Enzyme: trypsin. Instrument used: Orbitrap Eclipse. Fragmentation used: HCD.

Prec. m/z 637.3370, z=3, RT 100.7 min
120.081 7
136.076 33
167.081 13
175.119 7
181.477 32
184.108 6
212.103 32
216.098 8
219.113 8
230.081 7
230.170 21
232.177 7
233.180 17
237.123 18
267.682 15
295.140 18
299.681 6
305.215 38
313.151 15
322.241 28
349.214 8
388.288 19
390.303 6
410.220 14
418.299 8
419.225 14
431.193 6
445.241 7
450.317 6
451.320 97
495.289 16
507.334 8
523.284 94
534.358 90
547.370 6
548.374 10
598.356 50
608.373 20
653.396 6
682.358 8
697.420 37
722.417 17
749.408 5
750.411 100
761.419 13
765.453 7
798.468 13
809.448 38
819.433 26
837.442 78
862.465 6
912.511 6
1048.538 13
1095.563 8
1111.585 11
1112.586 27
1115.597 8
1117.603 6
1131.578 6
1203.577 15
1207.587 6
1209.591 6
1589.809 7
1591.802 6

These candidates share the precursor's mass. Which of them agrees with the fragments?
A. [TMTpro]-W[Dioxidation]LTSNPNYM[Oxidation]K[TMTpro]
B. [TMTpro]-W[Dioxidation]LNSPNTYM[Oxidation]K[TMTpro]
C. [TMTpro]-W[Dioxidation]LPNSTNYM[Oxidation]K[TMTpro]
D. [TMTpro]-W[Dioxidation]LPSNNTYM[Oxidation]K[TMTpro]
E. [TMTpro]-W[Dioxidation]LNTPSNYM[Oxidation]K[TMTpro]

B.

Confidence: fairly confident, 90%
Assigned peaks:
m/z 136.08: imm Y
m/z 184.11: int. PN-CO
m/z 212.10: int. PN
m/z 216.10: int. NT
m/z 267.68: y2-CH4SO++
m/z 295.14: int. PNT-H2O
m/z 299.68: y2++
m/z 305.22: cleaved tag
m/z 313.15: int. PNT
m/z 451.32: y1
m/z 495.29: a1
m/z 523.28: b1
m/z 534.36: y2-CH4SO
m/z 598.36: y2
m/z 608.37: a2
m/z 697.42: y3-CH4SO
m/z 722.42: a3
m/z 750.41: b3
m/z 761.42: y3
m/z 798.47: y4-CH4SO
m/z 809.45: a4
m/z 819.43: b4-H2O
m/z 837.44: b4
m/z 862.47: y4
m/z 912.51: y5-CH4SO
m/z 1048.54: b6
m/z 1131.58: b7-H2O